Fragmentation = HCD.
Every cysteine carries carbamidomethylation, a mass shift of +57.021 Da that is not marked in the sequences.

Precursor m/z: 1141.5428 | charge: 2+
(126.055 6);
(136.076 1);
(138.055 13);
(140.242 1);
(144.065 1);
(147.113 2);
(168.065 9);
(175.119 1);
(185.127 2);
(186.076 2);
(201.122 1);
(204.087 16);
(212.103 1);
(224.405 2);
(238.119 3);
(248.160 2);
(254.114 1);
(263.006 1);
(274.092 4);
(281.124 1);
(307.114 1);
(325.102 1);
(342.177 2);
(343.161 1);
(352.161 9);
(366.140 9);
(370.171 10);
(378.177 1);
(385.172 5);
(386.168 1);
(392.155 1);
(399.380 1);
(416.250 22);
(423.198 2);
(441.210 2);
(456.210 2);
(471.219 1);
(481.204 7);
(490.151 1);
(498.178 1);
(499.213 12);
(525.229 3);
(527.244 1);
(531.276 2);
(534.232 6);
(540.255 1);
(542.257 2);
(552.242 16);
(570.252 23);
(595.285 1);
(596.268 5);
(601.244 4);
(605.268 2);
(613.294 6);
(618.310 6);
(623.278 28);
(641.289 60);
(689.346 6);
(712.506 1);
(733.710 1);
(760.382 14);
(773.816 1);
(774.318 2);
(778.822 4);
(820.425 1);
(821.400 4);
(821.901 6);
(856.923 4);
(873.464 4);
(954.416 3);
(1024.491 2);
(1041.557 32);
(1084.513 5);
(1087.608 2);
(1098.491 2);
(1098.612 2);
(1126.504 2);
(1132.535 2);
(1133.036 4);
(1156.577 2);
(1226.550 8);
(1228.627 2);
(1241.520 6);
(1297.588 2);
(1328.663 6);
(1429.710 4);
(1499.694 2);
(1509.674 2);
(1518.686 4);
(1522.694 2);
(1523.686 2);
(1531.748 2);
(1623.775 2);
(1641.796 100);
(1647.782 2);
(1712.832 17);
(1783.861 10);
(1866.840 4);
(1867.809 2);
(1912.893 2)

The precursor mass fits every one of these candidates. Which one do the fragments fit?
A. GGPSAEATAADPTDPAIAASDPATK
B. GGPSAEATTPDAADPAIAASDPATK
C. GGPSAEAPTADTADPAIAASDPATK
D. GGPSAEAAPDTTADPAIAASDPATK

Candidate D. b and y ions matched in the spectrum: 23 for A, 23 for B, 25 for C and 29 for D.

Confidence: very strong, 99%
Ion assignments:
147.113,y1
185.127,int AI
212.103,b3
248.160,y2
281.124,b4-H2O
342.177,a5
343.161,int AEAA
352.161,b5-H2O
370.171,b5
385.172,int PSAE
416.250,y4
456.210,int PSAEA
471.219,a6
481.204,b6-H2O
499.213,b6
527.244,int PSAEAA
531.276,y5
542.257,a7
552.242,b7-H2O
570.252,b7
601.244,int PDTTAD
613.294,a8
618.310,y6
623.278,b8-H2O
641.289,b8
689.346,y7
760.382,y8
821.400,y17++
821.901,y17++ 13C
856.923,y18++
873.464,y9
954.416,b11
1041.557,y11
1084.513,y23++
1126.504,b13
1132.535,parent-H2O++
1133.036,parent-NH3++
1156.577,y12
1241.520,b14
1328.663,y14
1429.710,y15
1522.694,b17
1523.686,b17 13C
1623.775,y17-H2O
1641.796,y17
1712.832,y18
1783.861,y19
1866.840,b21
1912.893,y20